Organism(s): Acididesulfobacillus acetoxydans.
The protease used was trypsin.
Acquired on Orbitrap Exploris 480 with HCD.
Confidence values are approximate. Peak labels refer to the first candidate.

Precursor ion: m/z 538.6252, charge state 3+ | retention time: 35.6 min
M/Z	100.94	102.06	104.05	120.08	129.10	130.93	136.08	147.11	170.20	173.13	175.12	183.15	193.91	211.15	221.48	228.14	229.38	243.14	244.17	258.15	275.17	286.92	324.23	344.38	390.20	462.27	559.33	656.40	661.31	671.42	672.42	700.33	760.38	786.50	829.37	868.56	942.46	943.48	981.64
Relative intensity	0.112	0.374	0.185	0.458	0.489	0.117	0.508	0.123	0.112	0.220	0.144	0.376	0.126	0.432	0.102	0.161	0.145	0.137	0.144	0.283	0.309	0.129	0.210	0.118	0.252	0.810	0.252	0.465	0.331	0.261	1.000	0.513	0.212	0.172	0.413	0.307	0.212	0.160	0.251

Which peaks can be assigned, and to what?
y1 +K (147.11); y2 +Q (275.17); y3 +D (390.20); y5 +YF (700.33); y6 +E (829.37); y7 +L (942.46); b4 (462.27); b5 +P (559.33); b6 +L (672.42); y1-H2O (129.10); y2-NH3 (258.15); int(PL-CO) (183.15); int(PL) (211.15); int(LE) (243.14); int(PLL) (324.23); immonium E (102.06); immonium F (120.08); immonium Y (136.08)

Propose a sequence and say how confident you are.
KYAVPLLEYFDQK, probability 99%

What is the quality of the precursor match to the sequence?
Error +2.3 ppm vs. calculated m/z 538.6240.

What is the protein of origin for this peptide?
Selenocysteine-specific elongation factor (DEACI_0437, A0A8S0W1S3), residues 606 to 618.

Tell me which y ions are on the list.
y1, y2, y3, y5, y6 and y7.